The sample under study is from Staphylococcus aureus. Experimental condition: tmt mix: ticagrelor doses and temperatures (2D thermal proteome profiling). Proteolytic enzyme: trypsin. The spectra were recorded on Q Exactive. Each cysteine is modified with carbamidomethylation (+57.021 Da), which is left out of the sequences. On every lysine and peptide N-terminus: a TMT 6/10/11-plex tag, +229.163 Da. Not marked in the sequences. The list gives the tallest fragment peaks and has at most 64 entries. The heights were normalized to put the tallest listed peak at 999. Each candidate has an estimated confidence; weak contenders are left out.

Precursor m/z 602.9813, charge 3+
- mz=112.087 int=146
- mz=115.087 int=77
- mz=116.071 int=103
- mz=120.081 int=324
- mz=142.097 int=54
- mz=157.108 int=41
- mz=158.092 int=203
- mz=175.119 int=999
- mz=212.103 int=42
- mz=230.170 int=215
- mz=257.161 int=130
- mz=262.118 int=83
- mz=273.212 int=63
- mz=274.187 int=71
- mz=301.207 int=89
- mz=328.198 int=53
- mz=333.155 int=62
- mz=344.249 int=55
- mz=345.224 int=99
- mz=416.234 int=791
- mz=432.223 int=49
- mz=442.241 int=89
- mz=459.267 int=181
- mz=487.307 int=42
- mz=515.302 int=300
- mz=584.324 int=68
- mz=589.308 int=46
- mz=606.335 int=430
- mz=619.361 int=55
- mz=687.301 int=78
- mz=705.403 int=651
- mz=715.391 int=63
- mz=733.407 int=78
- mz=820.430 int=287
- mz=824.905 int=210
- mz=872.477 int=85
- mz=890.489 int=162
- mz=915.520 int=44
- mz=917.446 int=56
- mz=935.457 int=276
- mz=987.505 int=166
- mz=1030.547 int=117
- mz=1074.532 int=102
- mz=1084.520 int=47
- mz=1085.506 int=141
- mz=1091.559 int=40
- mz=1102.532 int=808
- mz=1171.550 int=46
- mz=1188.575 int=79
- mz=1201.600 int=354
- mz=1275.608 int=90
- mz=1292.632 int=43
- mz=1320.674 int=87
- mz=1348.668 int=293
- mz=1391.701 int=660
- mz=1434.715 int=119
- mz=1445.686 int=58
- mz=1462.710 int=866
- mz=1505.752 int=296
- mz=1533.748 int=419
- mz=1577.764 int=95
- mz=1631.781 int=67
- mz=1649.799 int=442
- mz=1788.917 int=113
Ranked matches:
* ADVSNRDDVFNAVR [99%]
Modified residues: only the fixed ones
Matched intensity: 85%
Bonds covered: 12 of 13
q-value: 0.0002
From protein: Diacetyl reductase [(S)-acetoin forming] (butA, P66775)
Species: Staphylococcus aureus
Order taken from the database: S4-N5
Ions assigned:
m/z 112.09: immonium R-NH3
m/z 120.08: immonium F
m/z 157.11: y1-H2O
m/z 158.09: y1-NH3
m/z 175.12: y1
m/z 230.17: intact tag
m/z 257.16: y2-NH3
m/z 262.12: internal-FN
m/z 273.21: a1
m/z 274.19: y2
m/z 301.21: b1
m/z 328.20: y3-NH3
m/z 333.16: internal-FNA
m/z 345.22: y3
m/z 416.23: b2
m/z 432.22: internal-VFNA
m/z 442.24: y4-NH3
m/z 459.27: y4
m/z 487.31: a3
m/z 515.30: b3
m/z 584.32: b4-H2O
m/z 589.31: y5-NH3
m/z 606.34: y5
m/z 705.40: y6
m/z 820.43: y7
m/z 872.48: b6
m/z 917.45: y8-H2O
m/z 935.46: y8
m/z 987.51: b7
m/z 1074.53: y9-NH3
m/z 1084.52: b8-H2O
m/z 1085.51: b8-NH3
m/z 1091.56: y9
m/z 1102.53: b8
m/z 1188.58: y10-NH3
m/z 1201.60: b9
m/z 1275.61: y11-NH3
m/z 1292.63: y11
m/z 1320.67: a10
m/z 1348.67: b10
m/z 1391.70: y12
m/z 1434.72: a11
m/z 1445.69: b11-NH3
m/z 1462.71: b11
m/z 1505.75: a12
m/z 1533.75: b12